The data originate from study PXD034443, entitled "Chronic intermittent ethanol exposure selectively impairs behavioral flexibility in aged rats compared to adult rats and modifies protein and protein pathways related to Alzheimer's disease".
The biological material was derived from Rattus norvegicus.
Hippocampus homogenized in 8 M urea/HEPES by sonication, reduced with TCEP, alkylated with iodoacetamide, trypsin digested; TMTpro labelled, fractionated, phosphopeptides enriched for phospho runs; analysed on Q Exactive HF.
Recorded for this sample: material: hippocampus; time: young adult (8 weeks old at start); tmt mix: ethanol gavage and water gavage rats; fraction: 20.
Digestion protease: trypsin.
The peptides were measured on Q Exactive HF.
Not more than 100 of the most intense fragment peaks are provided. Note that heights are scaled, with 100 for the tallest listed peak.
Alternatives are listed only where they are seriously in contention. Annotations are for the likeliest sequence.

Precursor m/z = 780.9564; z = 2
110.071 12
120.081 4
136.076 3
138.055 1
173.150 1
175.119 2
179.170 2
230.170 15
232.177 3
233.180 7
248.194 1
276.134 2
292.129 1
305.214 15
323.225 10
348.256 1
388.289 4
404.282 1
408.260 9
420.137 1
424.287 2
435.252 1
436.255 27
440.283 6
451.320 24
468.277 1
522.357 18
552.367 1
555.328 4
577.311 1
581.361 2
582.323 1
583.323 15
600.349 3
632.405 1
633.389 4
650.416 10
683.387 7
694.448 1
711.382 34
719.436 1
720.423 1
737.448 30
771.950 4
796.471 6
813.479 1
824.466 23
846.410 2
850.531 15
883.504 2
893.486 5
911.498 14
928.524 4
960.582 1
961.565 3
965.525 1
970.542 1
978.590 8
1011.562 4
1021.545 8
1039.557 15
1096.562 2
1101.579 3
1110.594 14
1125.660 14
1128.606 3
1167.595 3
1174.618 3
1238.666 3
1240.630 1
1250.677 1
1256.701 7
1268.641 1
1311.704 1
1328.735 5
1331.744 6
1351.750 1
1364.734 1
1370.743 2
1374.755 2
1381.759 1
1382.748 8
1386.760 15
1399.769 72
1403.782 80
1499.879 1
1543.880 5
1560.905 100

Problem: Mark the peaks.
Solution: 451.320: y1 +K(tmtpro); 522.357: y2 +A; 650.416: y3 +Q; 737.448: y4 +S; 850.531: y5 +L; 978.590: y6 +Q; 1125.660: y7 +F; 436.255: b1 +(tmtpro)-M; 583.323: b2 +F; 711.382: b3 +Q; 824.466: b4 +L; 911.498: b5 +S; 1039.557: b6 +Q; 1110.594: b7 +A; 632.405: y3-H2O; 633.389: y3-NH3; 719.436: y4-H2O; 720.423: y4-NH3; 960.582: y6-H2O; 961.565: y6-NH3; 893.486: b5-H2O; 1021.545: b6-H2O; 408.260: a1; 555.328: a2; 683.387: a3; 796.471: a4; 883.504: a5; 1011.562: a6; 771.950: p-H2O(2+); 1560.905: p; 276.134: int FQ; 120.081: imm F; 305.214: tag ion

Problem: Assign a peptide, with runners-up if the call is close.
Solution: (tmtpro)-MFQLSQAK(tmtpro)
Estimated probability: 99%